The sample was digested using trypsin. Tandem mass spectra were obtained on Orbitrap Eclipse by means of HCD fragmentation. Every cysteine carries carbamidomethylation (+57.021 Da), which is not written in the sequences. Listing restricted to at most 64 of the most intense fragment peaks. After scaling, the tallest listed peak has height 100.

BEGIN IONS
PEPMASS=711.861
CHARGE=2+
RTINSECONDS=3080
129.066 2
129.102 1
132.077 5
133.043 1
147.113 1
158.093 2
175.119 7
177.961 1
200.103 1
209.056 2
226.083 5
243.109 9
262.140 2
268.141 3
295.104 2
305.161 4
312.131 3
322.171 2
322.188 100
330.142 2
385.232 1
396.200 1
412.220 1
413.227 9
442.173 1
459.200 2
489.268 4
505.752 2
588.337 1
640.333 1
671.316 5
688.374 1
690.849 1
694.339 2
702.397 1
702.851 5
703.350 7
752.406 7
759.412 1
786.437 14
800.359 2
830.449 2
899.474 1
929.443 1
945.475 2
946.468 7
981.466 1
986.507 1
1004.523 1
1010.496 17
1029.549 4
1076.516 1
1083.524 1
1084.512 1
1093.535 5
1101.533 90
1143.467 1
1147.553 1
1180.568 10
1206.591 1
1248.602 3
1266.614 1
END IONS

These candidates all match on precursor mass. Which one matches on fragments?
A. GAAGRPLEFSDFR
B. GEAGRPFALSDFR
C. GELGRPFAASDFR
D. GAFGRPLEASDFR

GAAGRPLEFSDFR, choice A. Ion matches (b and y): 14 for A, 6 for B, 6 for C and 7 for D.

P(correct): 99%
Marked peaks: y2 = 322.19, b11 = 1101.53, y8 = 1010.50, b5 = 413.23, y1 = 175.12, parent-NH3²⁺ = 703.35, b8 = 752.41, y5 = 671.32, parent-H2O²⁺ = 702.85, y2-NH3 = 305.16, b12 = 1248.60, y8²⁺ = 505.75, y6 = 800.36, b2 = 129.07, y1-NH3 = 158.09, b5-NH3 = 396.20, b11-H2O = 1083.52, y10-NH3 = 1206.59, b3 = 200.10, b9 = 899.47, b11-NH3 = 1084.51, b10 = 986.51, a5 = 385.23
Probable co-eluting peptide: NQSFCPTVNLDK, charge 2, m/z 711.84; its peaks: y1 = 147.11, b2 = 243.11, y2 = 262.14, b3 = 330.14, y4 = 489.27, y5 = 588.34, y7 = 786.44, y8 = 946.47, y9 = 1093.54, y10 = 1180.57